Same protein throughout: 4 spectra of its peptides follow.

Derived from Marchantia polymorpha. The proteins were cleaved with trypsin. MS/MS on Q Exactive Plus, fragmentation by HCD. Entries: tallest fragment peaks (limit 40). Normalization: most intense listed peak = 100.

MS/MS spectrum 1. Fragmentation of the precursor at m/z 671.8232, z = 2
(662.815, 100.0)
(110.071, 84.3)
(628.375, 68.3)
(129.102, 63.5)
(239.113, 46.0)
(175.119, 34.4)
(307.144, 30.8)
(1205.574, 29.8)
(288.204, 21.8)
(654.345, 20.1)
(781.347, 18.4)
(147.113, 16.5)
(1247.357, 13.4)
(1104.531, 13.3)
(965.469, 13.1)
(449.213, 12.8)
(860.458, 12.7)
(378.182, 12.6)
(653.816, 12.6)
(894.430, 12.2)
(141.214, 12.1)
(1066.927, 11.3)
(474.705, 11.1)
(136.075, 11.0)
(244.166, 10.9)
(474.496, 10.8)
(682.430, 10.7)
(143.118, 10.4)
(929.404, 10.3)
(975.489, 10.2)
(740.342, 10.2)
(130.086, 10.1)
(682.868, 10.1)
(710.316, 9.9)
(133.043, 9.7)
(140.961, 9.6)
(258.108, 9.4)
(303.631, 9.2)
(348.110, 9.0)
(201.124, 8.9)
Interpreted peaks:
110.07 → imm(H)
129.10 → y1-H2O
130.09 → y1-NH3
133.04 → imm(C(cam))
147.11 → y1
239.11 → b2
307.14 → y2
378.18 → y3
449.21 → y4
662.82 → prec-H2O^2
710.32 → b7
781.35 → b8
860.46 → y9
894.43 → b9
965.47 → b10
975.49 → y10
1104.53 → y11
1205.57 → y12
Proposed peptide: HTEDGGLALAAC[Carbamidomethyl]K (prob. 99%)

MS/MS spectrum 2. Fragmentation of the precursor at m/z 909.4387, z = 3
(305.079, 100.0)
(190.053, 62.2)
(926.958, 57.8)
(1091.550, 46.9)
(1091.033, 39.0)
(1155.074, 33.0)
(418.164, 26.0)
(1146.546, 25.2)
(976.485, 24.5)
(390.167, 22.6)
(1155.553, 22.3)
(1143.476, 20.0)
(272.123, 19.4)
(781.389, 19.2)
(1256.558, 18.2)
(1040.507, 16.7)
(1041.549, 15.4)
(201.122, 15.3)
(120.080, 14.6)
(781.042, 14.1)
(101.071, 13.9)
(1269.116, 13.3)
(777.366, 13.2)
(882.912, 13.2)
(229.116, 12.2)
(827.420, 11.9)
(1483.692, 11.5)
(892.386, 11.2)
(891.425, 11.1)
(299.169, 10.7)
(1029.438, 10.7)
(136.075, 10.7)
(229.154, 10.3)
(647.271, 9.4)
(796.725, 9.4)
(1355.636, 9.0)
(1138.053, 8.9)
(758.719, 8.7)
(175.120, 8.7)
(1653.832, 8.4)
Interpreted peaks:
101.07 → imm(Q)
175.12 → y1
190.05 → b1
201.12 → DL-CO internal
229.12 → DL internal
299.17 → QVA internal
305.08 → b2
390.17 → a3
418.16 → b3
647.27 → b5
777.37 → y6
827.42 → y14^2
882.91 → y15-NH3^2
891.43 → y15^2
892.39 → y7
926.96 → y16^2
976.49 → y17^2
1029.44 → y8
1040.51 → y18^2
1091.03 → y19^2
1143.48 → y9
1146.55 → y20-NH3^2
1155.07 → y20^2
1256.56 → y10
1269.12 → y22^2
1355.64 → y11
1483.69 → y12
1653.83 → y14
Proposed peptide: [Acetyl]-M[Oxidation]DLQTQVAQAVQVLNHDLQSC[Carbamidomethyl]NR (prob. 99%)

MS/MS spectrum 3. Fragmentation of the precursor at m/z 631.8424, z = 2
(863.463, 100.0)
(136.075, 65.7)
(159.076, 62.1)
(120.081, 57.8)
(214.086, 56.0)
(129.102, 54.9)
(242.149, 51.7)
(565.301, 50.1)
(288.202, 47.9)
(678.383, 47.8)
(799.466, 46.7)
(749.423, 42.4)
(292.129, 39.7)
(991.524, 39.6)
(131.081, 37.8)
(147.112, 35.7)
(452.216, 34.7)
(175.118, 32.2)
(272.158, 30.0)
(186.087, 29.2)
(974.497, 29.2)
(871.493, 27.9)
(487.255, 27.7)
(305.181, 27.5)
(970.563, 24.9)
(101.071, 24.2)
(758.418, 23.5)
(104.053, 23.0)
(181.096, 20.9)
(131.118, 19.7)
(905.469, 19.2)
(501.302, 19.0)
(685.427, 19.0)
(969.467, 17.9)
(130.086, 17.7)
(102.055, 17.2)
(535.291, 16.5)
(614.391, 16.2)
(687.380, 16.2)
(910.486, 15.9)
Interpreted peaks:
101.07 → imm(Q)
104.05 → imm(M)
129.10 → y1-H2O
130.09 → y1-NH3
131.08 → a2
147.11 → y1
159.08 → b2
186.09 → NA internal
242.15 → LQ internal
272.16 → b3
305.18 → y3
452.22 → y4
487.26 → y9-H2O^2
501.30 → y5-CH4SO
565.30 → y5
678.38 → y6
685.43 → y7-CH4SO
749.42 → y7
799.47 → y8-CH4SO
863.46 → y8
974.50 → y9-NH3
991.52 → y9
Proposed peptide: SALQNALLM[Oxidation]SAK (prob. 99%)

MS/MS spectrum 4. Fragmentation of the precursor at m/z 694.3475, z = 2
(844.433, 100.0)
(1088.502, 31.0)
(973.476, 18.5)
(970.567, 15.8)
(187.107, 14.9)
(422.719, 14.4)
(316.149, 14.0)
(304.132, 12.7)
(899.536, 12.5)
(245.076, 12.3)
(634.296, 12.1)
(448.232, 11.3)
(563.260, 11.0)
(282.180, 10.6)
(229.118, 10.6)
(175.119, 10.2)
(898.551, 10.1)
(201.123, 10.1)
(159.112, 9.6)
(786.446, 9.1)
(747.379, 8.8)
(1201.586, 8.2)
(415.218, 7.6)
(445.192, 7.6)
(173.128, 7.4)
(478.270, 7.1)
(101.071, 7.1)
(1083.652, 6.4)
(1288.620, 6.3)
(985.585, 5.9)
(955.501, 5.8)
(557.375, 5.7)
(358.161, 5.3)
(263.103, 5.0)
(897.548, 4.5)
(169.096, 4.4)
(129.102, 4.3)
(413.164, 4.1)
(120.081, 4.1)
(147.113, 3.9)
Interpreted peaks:
159.11 → a2
169.10 → b2-H2O
173.13 → SL-CO internal
175.12 → y1
187.11 → b2
201.12 → SL internal
229.12 → LD internal
245.08 → DE internal
282.18 → b3-H2O
316.15 → SLD internal
358.16 → LDE internal
415.22 → b4
422.72 → y7^2
445.19 → SLDE internal
448.23 → y3
563.26 → y4
634.30 → y5
747.38 → y6
844.43 → y7
973.48 → y8
1088.50 → y9
1201.59 → y10
1288.62 → y11
Proposed peptide: VSLDEPLADIC[Carbamidomethyl]R (prob. 99%)

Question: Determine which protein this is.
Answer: Exportin-1/Importin-beta-like domain-containing protein (AXG93_812s1210, A0A176W0B0).

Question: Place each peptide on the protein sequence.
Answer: MDLQTQVAQAVQVLNHDLQSCNR (1-23), SALQNALLMSAK (84-95), VSLDEPLADICR (417-428), HTEDGGLALAACK (697-709).

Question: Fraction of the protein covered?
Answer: 6% (60 of 1019 residues).